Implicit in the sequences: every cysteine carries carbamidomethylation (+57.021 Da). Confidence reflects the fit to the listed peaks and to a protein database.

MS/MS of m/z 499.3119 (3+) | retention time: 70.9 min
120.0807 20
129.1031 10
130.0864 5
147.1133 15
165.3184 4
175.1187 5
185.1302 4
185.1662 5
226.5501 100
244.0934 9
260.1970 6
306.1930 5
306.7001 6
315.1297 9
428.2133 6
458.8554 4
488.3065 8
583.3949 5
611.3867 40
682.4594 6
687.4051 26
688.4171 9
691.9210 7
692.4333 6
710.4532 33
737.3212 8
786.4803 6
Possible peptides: {"IVRIEVVAQDILK": 0.99}
Chemical formula: C68H122N18O19
Precursor mass error: +0.3 ppm
Share of listed intensity explained: 56%
Bond coverage: 7 of 12
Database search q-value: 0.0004
Observed mass: 1494.914 Da
Peak assignments:
120.0807 20 n/a
129.1031 10 y1-H2O
130.0864 5 y1-NH3
147.1133 15 y1
165.3184 4 n/a
175.1187 5 n/a
185.1302 4 n/a
185.1662 5 a2
226.5501 100 n/a
244.0934 9 int QD
260.1970 6 y2
306.1930 5 b5²⁺
306.7001 6 n/a
315.1297 9 int AQD
428.2133 6 int AQDI
458.8554 4 n/a
488.3065 8 y4
583.3949 5 a5
611.3867 40 b5
682.4594 6 a6
687.4051 26 y6
688.4171 9 n/a
691.9210 7 y12²⁺
692.4333 6 b6-H2O
710.4532 33 b6
737.3212 8 n/a
786.4803 6 y7

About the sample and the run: Sample from Fomitopsis pinicola. The protease used was trypsin. The instrument was Orbitrap Exploris 480.